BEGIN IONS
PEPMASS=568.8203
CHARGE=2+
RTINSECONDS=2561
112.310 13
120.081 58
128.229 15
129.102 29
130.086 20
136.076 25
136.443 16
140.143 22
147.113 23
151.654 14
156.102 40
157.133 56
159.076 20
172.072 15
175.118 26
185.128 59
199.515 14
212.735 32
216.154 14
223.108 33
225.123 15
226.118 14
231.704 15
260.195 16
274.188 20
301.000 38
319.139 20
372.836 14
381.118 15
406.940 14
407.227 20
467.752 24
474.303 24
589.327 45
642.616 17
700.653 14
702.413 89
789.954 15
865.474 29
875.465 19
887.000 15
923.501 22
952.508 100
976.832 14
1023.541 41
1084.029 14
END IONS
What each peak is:
y1 175.118
y2 274.188
y3 474.303
y4 589.327
y5 702.413
y6 865.474
y7 952.508
y8 1023.541
b2 185.128
y7-H2O++ 467.752
a2 157.133
internal-AS 159.076
immonium Y 136.076
Candidates:
- LASYLDK[Lactyl]VR (confidence 90%)
Formula: C51H85N13O16; Calculated monoisotopic mass: 1135.6237 Da; Error: +2.0 ppm; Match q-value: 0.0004; Neutral mass: 1135.626 Da

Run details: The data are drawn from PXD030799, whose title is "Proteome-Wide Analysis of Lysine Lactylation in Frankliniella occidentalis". Sample source (organism): Frankliniella sp. BIOUG14947-G11. Whole thrips ground in liquid nitrogen, urea lysis, TCA precipitation, trypsin digestion, anti-L-lactyllysine antibody immunoaffinity enrichment; nanoLC reversed-phase C18, 60 min gradient, Orbitrap data-dependent MS/MS (HCD). Recorded for this sample: material: whole insect; extract: anti-lactyllysine immunoaffinity enrichment. Enzyme used for proteolysis: trypsin. Instrument and fragmentation method: Q Exactive HF, HCD.